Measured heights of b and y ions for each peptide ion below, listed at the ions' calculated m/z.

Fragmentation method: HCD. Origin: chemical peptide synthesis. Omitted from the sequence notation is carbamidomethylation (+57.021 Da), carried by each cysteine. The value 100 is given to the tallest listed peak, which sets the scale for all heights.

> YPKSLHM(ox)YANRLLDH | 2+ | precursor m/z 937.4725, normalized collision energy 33
156.077 100 y1+
261.123 40 b2+
271.104 45 y2+
384.188 16 y3+
389.218 44 b3+
476.250 47 b4+
589.334 39 b5+
726.393 48 b6+
743.367 18 y12++
767.416 19 y6+
802.424 16 b13++
807.414 30 y13++
838.453 29 y7+
855.941 48 y14++
859.938 99 b14++
1001.516 49 y8+
1148.552 47 y9+
1285.611 29 y10+

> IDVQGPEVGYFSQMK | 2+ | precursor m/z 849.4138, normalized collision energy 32
147.113 7 y1+
229.118 72 b2+
278.153 13 y2+
328.187 26 b3+
406.212 8 y3+
456.245 4 b4+
493.244 43 y4+
513.267 7 b5+
593.284 8 y10++
621.795 3 y11++
640.312 40 y5+
735.358 2 y13++
803.376 19 y6+
860.397 100 y7+
959.466 34 y8+
1088.508 9 y9+
1185.561 52 y10+
1205.584 2 b11+
1242.582 92 y11+
1370.641 4 y12+
1584.736 2 y14+

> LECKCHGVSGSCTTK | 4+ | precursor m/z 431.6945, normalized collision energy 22
147.113 18 y1+
175.108 7 y3++
243.134 20 b2+
248.160 27 y2+
255.123 23 y4++
298.639 12 y5++
327.150 2 y6++
349.208 100 y3+
357.829 5 b9+++
376.836 5 b10+++
405.846 15 b11+++
420.200 3 y8++
443.189 5 b7++
492.723 18 b8++
509.239 73 y4+
536.239 12 b9++
537.562 7 y14+++
564.750 100 b10++
596.271 10 y5+
608.266 78 b11++
653.292 5 y6+
688.281 10 b12++
740.324 5 y7+

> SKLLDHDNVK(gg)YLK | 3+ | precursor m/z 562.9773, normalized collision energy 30
147.113 15 y1+
216.134 25 b2+
260.197 8 y2+
329.218 9 b3+
347.698 3 b6++
405.211 6 b7++
423.260 9 y3+
442.302 2 b4+
462.233 4 b8++
511.767 2 b9++
565.801 22 y8++
623.315 22 y9++
632.836 4 b10++
665.398 13 y4+
679.857 33 y10++
694.388 1 b6+
714.367 4 b11++
736.399 100 y11++
764.466 4 y5+
770.910 3 b12++
800.446 2 y12++
809.415 1 b7+
878.509 7 y6+
923.458 1 b8+
993.536 9 y7+
1022.527 2 b9+
1130.595 2 y8+
1245.622 2 y9+

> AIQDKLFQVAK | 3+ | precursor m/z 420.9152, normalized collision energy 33
147.113 80 y1+
185.128 37 b2+
218.150 100 y2+
313.187 4 b3+
317.218 49 y3+
417.266 17 y7++
445.277 31 y4+
474.779 12 y8++
522.298 6 b9++
538.809 12 y9++
556.309 4 b5+
592.345 88 y5+
595.351 5 y10++
669.393 7 b6+
705.429 61 y6+
816.461 2 b7+
833.524 23 y7+
948.551 17 y8+
1076.610 1 y9+

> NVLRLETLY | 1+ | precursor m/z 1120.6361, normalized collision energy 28
214.119 17 b2+
327.203 9 b3+
483.304 41 b4+
596.388 11 b5+
725.430 99 b6+
826.478 25 b7+
907.525 11 y7+
939.562 100 b8+

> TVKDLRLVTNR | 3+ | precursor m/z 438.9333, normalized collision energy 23
201.123 9 b2+
329.218 2 b3+
357.219 1 b6++
436.277 100 y7++
444.245 31 b4+
493.791 10 y8++
557.838 87 y9++
602.362 1 y5+
607.372 4 y10++

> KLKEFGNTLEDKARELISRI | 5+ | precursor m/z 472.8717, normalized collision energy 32
132.102 6 y1+
242.186 18 b2+
244.663 1 y4++
250.166 2 b4++
288.203 2 y2+
323.700 2 b5++
352.211 2 b6++
362.565 15 y9+++
370.281 4 b3+
375.235 36 y3+
400.907 52 y10+++
409.232 5 b7++
443.777 6 y7++
443.921 9 y11+++
459.756 13 b8++
479.296 84 y8++
481.616 13 y12+++
488.319 15 y4+
515.298 18 y13+++
516.298 5 b9++
543.343 52 y9++
553.313 9 y14+++
572.320 25 y15+++
600.857 62 y10++
621.343 9 y16+++
664.357 6 y17+++
665.378 100 y11++
703.414 1 b6+
707.055 5 y18+++
721.920 20 y12++
730.446 2 y6+
772.444 11 y13++
817.457 2 b7+
829.465 2 y14++
857.976 7 y15++
918.504 1 b8+
931.510 2 y16++

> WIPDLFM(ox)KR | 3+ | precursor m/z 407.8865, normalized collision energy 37
175.119 100 y1+
299.163 13 y4++
300.171 8 b2+
303.214 44 y2+
355.705 23 y5++
413.218 18 y6++
450.249 49 y3+
461.744 46 y7++
597.318 87 y4+
710.402 64 y5+
825.429 87 y6+
922.482 5 y7+

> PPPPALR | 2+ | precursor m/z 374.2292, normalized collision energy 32
175.119 34 y1+
195.113 11 b2+
228.650 8 y4++
277.176 53 y5++
288.203 2 y2+
325.703 31 y6++
359.240 7 y3+
456.293 64 y4+
460.255 5 b5+
553.346 100 y5+
650.398 47 y6+

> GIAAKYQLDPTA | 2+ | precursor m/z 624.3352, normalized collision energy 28
171.113 41 b2+
191.103 11 y2+
242.150 24 b3+
288.155 100 y3+
313.187 18 b4+
403.182 15 y4+
441.282 8 b5+
579.811 6 b11++
595.824 10 y11++
604.345 19 b6+
732.404 17 b7+
845.488 26 b8+
935.483 11 y8+
960.515 95 b9+
1006.520 12 y9+
1077.557 25 y10+

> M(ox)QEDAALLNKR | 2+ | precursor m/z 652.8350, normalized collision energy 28
175.119 23 y1+
276.101 59 b2+
303.214 11 y2+
393.253 3 y7++
405.144 31 b3+
417.257 30 y3+
450.767 2 y8++
515.288 9 y9++
520.171 27 b4+
530.341 40 y4+
591.208 10 b5+
643.425 44 y5+
662.245 12 b6+
714.462 54 y6+
775.329 9 b7+
785.499 56 y7+
888.413 3 b8+
900.526 85 y8+
1029.569 100 y9+
1157.627 9 y10+